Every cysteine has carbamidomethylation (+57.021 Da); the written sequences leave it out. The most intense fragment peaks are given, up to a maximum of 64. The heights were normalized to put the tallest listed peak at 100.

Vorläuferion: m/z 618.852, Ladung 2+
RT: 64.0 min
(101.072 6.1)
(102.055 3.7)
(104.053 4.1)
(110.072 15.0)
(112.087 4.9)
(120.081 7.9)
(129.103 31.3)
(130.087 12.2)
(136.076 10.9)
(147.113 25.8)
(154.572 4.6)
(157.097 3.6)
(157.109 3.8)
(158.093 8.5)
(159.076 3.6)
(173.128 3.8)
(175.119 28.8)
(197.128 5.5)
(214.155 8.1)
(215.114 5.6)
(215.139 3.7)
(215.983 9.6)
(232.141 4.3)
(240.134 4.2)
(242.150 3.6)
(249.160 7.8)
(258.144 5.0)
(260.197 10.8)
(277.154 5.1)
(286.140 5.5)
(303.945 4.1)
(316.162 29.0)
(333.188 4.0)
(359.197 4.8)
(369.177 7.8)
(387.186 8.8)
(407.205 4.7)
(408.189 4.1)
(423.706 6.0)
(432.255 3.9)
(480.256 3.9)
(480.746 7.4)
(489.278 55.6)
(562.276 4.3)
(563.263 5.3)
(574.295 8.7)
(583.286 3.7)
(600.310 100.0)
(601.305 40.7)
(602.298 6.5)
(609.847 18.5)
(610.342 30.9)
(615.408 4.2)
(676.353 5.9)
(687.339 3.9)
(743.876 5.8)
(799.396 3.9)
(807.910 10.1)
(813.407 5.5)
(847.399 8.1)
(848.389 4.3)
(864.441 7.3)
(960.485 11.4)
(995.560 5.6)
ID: QLDQHLEILK
Match confidence: 0.90
Chemical formula: C55H93N15O17 | Theoretical neutral mass: 1235.6874 Da | Bonds covered: 4 of 9 | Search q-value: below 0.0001 | Observed mass: 1235.689 Da
Peak identities:
147.113 → y1
260.197 → y2
615.408 → y5
995.560 → y8
242.150 → b2
129.103 → y1-H2O
130.087 → y1-NH3
432.255 → y7-NH3++
489.278 → y8-H2O++
847.399 → b7-NH3
423.706 → b7-H2O++
960.485 → b8-NH3
480.256 → b8-H2O++
480.746 → b8-NH3++
101.072 → a1
214.155 → a2
609.847 → prec-H2O++
610.342 → prec-NH3++
102.055 → immonium E
110.072 → immonium H

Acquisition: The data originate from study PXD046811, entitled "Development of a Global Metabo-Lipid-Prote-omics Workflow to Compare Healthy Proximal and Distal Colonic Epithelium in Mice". Source species: Mus musculus. Experimental condition: genotype: wild type; health: healthy. The protein sample was treated with trypsin for digestion. Measured on Q Exactive HF-X (HCD).